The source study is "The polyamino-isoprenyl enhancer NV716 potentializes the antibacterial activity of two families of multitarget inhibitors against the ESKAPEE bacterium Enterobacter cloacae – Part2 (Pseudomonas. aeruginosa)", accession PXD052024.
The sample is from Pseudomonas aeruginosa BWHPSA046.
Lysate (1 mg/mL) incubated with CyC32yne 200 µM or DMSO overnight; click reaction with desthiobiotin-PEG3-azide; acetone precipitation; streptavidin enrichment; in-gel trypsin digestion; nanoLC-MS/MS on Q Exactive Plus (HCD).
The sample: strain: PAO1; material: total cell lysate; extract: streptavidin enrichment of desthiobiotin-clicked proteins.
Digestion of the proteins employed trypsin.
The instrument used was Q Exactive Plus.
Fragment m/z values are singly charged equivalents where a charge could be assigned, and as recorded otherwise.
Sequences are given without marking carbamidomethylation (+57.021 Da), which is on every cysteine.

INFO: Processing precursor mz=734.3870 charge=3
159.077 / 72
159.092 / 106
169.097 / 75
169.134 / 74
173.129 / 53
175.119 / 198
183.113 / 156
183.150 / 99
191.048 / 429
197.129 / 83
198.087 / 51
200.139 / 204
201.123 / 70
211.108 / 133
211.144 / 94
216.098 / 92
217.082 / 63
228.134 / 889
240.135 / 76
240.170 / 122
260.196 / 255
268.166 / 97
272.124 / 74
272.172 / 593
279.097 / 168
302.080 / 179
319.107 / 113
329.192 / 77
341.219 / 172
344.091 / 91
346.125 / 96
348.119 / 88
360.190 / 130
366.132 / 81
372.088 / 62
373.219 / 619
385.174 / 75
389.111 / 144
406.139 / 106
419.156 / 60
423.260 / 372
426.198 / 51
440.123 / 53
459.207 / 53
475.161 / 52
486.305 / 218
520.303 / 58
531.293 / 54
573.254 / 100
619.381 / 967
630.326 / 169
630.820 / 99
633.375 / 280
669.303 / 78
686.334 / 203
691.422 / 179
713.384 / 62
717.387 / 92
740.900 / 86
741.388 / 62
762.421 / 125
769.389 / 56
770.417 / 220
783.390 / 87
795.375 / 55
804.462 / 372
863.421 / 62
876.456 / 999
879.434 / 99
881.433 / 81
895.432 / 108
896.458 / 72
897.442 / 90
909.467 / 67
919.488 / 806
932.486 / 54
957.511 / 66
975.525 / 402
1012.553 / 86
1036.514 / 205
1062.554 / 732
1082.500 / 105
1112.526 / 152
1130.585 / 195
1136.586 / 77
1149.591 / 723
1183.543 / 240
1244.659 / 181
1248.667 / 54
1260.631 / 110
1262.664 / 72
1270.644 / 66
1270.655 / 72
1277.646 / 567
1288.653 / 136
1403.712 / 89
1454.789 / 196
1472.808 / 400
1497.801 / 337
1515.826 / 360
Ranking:
1) INLSEEPLGTGK[+43.0058]DGQPVYLK (90%)
Modifications: carbamylation on K12 | Formula: C97H157N25O33 | Matched intensity: 33% | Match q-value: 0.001 | From protein: Aconitate hydratase A (acnA, Q9I3F5) | Position in protein: 585-604 | Taxon: Pseudomonas aeruginosa | Precursor neutral mass: 2200.139 Da
Interpreted peaks: 198.087 -> int GTG-H2O, 200.139 -> a2, 211.108 -> b2-NH3, 216.098 -> int GTG, 228.134 -> b2, 260.196 -> y2, 268.166 -> int PLG, 341.219 -> b3, 346.125 -> int SEE, 360.190 -> int PVY, 423.260 -> y3, 459.207 -> int LSEE, 619.381 -> y5, 669.303 -> b6-NH3, 686.334 -> b6, 783.390 -> b7, 804.462 -> y7, 881.433 -> b17-NH3 2+, 919.488 -> y8, 1130.585 -> y10-NH3, 1248.667 -> y11, 1288.653 -> y12-NH3, 1497.801 -> y14-H2O, 1515.826 -> y14